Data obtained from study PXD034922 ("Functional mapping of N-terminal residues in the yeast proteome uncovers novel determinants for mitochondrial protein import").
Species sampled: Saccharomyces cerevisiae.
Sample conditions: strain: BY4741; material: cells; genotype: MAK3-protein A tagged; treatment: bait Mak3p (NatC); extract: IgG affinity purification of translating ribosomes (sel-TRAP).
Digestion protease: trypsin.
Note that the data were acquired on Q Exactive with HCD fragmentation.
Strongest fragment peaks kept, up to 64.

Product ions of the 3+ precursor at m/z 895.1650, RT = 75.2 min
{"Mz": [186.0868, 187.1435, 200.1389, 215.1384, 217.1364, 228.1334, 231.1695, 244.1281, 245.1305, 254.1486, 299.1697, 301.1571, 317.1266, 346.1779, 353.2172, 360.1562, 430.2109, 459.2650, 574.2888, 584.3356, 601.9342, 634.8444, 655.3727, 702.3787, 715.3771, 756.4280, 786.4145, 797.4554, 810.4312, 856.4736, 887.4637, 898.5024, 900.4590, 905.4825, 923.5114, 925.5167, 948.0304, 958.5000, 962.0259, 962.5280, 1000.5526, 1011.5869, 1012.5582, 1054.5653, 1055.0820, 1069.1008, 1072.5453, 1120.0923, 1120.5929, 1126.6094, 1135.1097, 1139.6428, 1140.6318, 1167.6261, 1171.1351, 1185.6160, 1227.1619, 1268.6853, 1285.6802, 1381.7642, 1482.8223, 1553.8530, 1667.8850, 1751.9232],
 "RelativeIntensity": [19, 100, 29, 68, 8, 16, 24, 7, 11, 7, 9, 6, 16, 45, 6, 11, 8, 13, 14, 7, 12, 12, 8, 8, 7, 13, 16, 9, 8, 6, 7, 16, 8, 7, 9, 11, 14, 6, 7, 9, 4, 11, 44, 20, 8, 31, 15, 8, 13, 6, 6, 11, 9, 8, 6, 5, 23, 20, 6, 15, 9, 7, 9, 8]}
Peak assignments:
231.1695,y2
215.1384,b2
346.1779,b3
459.2650,b4
574.2888,b5
702.3787,b6
898.5024,b8
1011.5869,b9
1139.6428,b10
1268.6853,b11
634.8444,b11²⁺
1381.7642,b12
1482.8223,b13
1553.8530,b14
1667.8850,b15
948.0304,b17²⁺
1012.5582,b18²⁺
1069.1008,b19²⁺
1227.1619,b22²⁺
1285.6802,y12-NH3
187.1435,a2
186.0868,int. AN
200.1389,int. NI-CO
217.1364,int. IM-CO
228.1334,int. NI
244.1281,int. DK
245.1305,int. IM
299.1697,int. ANI
317.1266,int. MAN
360.1562,int. MID
430.2109,int. LMAN
Possible sequences:
#1 TIMIDKPVLQELTANKVELMANIV | 99%
Mods: none
Mass error: +1.2 ppm
Backbone bonds with an ion: 17 of 23
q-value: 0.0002
Protein's organism: Saccharomyces cerevisiae
Observed mass: 2682.473 Da
Order taken from the database: T1-I2, P7-V8, K16-V17, M20-N22, I23-V24